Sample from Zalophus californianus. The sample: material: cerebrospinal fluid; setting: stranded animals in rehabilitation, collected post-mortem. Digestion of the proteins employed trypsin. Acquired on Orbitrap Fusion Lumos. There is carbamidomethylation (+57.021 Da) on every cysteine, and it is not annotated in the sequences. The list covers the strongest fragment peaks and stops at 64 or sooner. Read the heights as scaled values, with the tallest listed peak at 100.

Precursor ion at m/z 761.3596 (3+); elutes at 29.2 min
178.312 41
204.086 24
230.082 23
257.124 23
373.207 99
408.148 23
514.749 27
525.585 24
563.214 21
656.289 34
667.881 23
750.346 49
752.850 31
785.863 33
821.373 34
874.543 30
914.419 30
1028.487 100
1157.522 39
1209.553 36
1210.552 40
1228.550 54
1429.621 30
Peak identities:
| m/z | ion |
|---|---|
| 373.21 | y3 +PEK |
| 1028.49 | y9 |
| 514.75 | y9²⁺ |
| 1157.52 | y10 +E |
| 1228.55 | y11 +A |
| 750.35 | y14²⁺ +AAE |
| 785.86 | y15²⁺ +A |
| 821.37 | y16²⁺ +A |
| 914.42 | y8-NH3 |
| 1210.55 | y11-H2O |
| 257.12 | int. GQA |
| 656.29 | int. PAKEDD |
Sequence: AAAGGQGQAAAAEAEPAKEDDPEK
Probability: 90%
Next best: n/a
Chemical formula: C93H148N28O39
Monoisotopic mass: 2281.0458 Da
Mass error: +4.9 ppm
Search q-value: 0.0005
From protein: hypoxia-inducible factor-proline dioxygenase (EGLN1, A0A6J2CQ12)
Protein positions: 140-163
Residues the ladder does not order: A1-Q8, A11-E13, P16-D21, P22-K24